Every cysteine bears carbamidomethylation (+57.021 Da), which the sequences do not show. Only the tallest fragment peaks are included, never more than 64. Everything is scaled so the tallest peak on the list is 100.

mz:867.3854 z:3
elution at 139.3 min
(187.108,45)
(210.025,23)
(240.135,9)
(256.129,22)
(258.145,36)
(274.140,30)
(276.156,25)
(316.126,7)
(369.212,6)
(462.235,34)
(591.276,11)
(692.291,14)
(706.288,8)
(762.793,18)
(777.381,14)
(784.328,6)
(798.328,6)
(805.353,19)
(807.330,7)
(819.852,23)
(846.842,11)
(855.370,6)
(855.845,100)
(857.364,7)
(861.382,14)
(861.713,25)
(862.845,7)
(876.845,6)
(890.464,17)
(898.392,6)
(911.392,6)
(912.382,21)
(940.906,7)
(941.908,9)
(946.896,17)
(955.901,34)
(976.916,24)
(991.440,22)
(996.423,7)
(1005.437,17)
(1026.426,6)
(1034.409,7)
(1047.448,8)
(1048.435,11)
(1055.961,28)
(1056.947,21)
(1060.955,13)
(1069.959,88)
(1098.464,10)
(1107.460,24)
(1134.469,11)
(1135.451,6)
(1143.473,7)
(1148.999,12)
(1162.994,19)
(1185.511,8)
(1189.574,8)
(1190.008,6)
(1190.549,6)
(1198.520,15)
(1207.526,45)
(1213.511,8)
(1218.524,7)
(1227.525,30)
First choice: SVSLTCMINGFYPSDISVEWEK plus a potassium ion in place of a proton (+37.956 Da), site not determined (highly likely, 90%)
Neutral mass: 2599.134 Da
Fragment assignments: y2 +EK = 276.156, y3 +W = 462.235, y4 +E = 591.276, y6 +SV = 777.381, y7 +I = 890.464, y10 +PSD(+37.96) = 1227.525, y16++ = 976.916, y17++ +C = 1056.947, y18++ +T = 1107.460, y20++ +SL = 1207.526, y20+++ = 805.353, b2 +SV = 187.108, b3 +S = 274.140, y2-H2O = 258.145, y8-NH3 = 1026.426, y17-NH3++ = 1048.435, y18-H2O++ = 1098.464, y20-H2O++ = 1198.520, b3-H2O = 256.129, b4-H2O = 369.212, p-H2O+++ = 861.382, p-NH3+++ = 861.713

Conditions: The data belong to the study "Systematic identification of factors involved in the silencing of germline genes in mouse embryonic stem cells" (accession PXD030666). In terms of species, the sample is from Mus musculus. Lysis in Tris/NaCl/Triton buffer with sonication; anti-USP7 immunoprecipitation on Protein A/G magnetic beads; SDS elution; trypsin digestion; nanoLC-MS/MS on EASY-nLC 1000 coupled to a Q Exactive Plus. Digestion was done with trypsin. Measured on Q Exactive Plus.